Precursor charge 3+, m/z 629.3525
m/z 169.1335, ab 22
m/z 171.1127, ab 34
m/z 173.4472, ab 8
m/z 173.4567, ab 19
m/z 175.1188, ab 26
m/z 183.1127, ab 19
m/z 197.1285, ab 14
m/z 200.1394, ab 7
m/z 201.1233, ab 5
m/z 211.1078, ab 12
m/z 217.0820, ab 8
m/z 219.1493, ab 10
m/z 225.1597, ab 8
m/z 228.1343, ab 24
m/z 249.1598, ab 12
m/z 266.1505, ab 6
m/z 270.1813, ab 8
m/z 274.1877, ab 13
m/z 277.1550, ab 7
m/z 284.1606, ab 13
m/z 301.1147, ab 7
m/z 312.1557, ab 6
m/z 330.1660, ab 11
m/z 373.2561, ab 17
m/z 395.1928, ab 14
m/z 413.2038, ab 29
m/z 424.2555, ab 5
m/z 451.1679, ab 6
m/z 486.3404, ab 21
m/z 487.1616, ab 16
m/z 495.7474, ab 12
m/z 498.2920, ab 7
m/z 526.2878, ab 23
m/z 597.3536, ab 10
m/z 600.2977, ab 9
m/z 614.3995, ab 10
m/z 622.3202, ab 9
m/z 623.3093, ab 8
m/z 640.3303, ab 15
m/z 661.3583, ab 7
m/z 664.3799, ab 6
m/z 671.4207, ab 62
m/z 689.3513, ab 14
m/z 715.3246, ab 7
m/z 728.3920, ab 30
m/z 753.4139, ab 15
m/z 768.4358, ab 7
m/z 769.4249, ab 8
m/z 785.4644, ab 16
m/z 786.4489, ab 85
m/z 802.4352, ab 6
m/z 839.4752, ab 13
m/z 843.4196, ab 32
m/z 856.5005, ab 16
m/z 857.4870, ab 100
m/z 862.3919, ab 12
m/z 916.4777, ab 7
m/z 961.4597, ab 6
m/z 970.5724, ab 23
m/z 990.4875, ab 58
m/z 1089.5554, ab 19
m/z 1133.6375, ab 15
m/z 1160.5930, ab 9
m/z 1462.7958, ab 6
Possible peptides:
- LNPVSEIYLAN[+0.9840]GQLVVR	confident, 99%
Calculated monoisotopic mass: 1885.0309 Da
Precursor error: +2.5 ppm
Matched intensity: 61%
Backbone bonds with an ion: 13 of 16
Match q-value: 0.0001
Organism: Fusobacterium nucleatum
Observed mass: 1885.036 Da
Labelled peaks:
m/z 169.1335, ab 22, assignment PV-CO internal
m/z 171.1127, ab 34, assignment unknown
m/z 173.4472, ab 8, assignment unknown
m/z 173.4567, ab 19, assignment unknown
m/z 175.1188, ab 26, assignment y1
m/z 183.1127, ab 19, assignment unknown
m/z 197.1285, ab 14, assignment PV internal
m/z 200.1394, ab 7, assignment a2
m/z 201.1233, ab 5, assignment unknown
m/z 211.1078, ab 12, assignment b2-NH3
m/z 217.0820, ab 8, assignment SE internal
m/z 219.1493, ab 10, assignment unknown
m/z 225.1597, ab 8, assignment unknown
m/z 228.1343, ab 24, assignment b2
m/z 249.1598, ab 12, assignment IY-CO internal
m/z 266.1505, ab 6, assignment PVS-H2O internal
m/z 270.1813, ab 8, assignment unknown
m/z 274.1877, ab 13, assignment y2
m/z 277.1550, ab 7, assignment IY internal
m/z 284.1606, ab 13, assignment PVS internal
m/z 301.1147, ab 7, assignment N[+0.9840]GQ internal
m/z 312.1557, ab 6, assignment SEI-H2O internal
m/z 330.1660, ab 11, assignment SEI internal
m/z 373.2561, ab 17, assignment y3
m/z 395.1928, ab 14, assignment unknown
m/z 413.2038, ab 29, assignment PVSE internal
m/z 424.2555, ab 5, assignment b4
m/z 451.1679, ab 6, assignment unknown
m/z 486.3404, ab 21, assignment y4
m/z 487.1616, ab 16, assignment unknown
m/z 495.7474, ab 12, assignment unknown
m/z 498.2920, ab 7, assignment unknown
m/z 526.2878, ab 23, assignment PVSEI internal
m/z 597.3536, ab 10, assignment unknown
m/z 600.2977, ab 9, assignment unknown
m/z 614.3995, ab 10, assignment y5
m/z 622.3202, ab 9, assignment b6-H2O
m/z 623.3093, ab 8, assignment b6-NH3
m/z 640.3303, ab 15, assignment b6
m/z 661.3583, ab 7, assignment unknown
m/z 664.3799, ab 6, assignment unknown
m/z 671.4207, ab 62, assignment y6
m/z 689.3513, ab 14, assignment PVSEIY internal
m/z 715.3246, ab 7, assignment unknown
m/z 728.3920, ab 30, assignment unknown
m/z 753.4139, ab 15, assignment b7
m/z 768.4358, ab 7, assignment unknown
m/z 769.4249, ab 8, assignment y7-NH3
m/z 785.4644, ab 16, assignment unknown
m/z 786.4489, ab 85, assignment y7
m/z 802.4352, ab 6, assignment unknown
m/z 839.4752, ab 13, assignment unknown
m/z 843.4196, ab 32, assignment unknown
m/z 856.5005, ab 16, assignment unknown
m/z 857.4870, ab 100, assignment y8
m/z 862.3919, ab 12, assignment unknown
m/z 916.4777, ab 7, assignment b8
m/z 961.4597, ab 6, assignment unknown
m/z 970.5724, ab 23, assignment y9
m/z 990.4875, ab 58, assignment unknown
m/z 1089.5554, ab 19, assignment unknown
m/z 1133.6375, ab 15, assignment y10
m/z 1160.5930, ab 9, assignment unknown
m/z 1462.7958, ab 6, assignment y13

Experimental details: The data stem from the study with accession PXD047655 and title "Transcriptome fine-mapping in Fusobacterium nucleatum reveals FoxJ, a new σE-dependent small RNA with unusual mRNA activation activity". Biological source: Fusobacterium nucleatum subsp. nucleatum ATCC 23726. Experimental condition: strain: ATCC 23726; material: cells; genome: NZ_CP028109.1. enzyme=trypsin. Instrument and fragmentation method: Orbitrap Fusion, HCD.